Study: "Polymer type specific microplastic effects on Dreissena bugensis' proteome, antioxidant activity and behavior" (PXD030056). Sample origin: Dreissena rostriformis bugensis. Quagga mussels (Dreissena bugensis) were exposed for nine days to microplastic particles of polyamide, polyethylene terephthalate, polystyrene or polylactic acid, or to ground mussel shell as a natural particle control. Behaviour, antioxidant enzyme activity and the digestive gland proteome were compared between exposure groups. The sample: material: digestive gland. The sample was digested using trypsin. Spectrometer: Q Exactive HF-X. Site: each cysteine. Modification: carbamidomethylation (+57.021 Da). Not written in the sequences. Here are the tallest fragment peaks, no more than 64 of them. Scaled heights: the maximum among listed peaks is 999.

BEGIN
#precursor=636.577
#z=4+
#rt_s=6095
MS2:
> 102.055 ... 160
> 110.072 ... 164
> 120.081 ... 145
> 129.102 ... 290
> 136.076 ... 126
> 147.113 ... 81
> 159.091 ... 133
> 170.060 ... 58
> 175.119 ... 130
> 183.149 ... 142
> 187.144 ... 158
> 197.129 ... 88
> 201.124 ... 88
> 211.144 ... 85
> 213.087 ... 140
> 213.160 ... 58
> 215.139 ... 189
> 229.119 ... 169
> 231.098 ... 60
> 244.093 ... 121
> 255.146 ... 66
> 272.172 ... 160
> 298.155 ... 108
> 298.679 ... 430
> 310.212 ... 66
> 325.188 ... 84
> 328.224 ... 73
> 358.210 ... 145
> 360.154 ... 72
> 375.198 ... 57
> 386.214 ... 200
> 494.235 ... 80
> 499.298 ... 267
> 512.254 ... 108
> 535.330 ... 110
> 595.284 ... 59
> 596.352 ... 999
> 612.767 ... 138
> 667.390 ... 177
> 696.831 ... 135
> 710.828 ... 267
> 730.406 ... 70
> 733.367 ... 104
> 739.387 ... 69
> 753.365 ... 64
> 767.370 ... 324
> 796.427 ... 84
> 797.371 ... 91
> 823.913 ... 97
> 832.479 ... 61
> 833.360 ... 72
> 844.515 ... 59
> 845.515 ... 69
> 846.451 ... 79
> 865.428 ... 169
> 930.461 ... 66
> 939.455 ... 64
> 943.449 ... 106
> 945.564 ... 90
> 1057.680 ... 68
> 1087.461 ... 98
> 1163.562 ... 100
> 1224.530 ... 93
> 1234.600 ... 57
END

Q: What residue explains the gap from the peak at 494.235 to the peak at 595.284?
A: The spacing comes out at 101.049. That corresponds to threonine (T), residue mass 101.048.

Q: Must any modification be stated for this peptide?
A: No, none to report.

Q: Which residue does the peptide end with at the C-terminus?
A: Arginine, i.e. R.

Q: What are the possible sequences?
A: DQLHTFSEEHPVLLTEAPLNPR
Certainty: 99%

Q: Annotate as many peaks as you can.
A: [(102.06, "E immonium"), (110.07, "H immonium"), (120.08, "F immonium"), (175.12, "y1"), (183.15, "internal PL-CO"), (187.14, "internal LT-CO"), (197.13, "internal PV"), (211.14, "internal PL"), (213.09, "internal TE-H2O"), (213.16, "internal VL"), (215.14, "internal LT"), (231.10, "internal TE"), (244.09, "b2"), (255.15, "y2-NH3"), (272.17, "y2"), (298.68, "y5++"), (310.21, "internal PVL"), (325.19, "internal PLN"), (328.22, "internal LLT"), (386.21, "y3"), (494.24, "b4"), (499.30, "y4"), (595.28, "b5"), (596.35, "y5"), (612.77, "b10++"), (667.39, "y6"), (710.83, "b12++"), (767.37, "b13++"), (796.43, "y7"), (823.91, "b14++"), (865.43, "b15-H2O++"), (1087.46, "b9"), (1224.53, "b10")]

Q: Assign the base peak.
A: m/z 596.352: y5, the last 5 residues (PLNPR), charge 1+.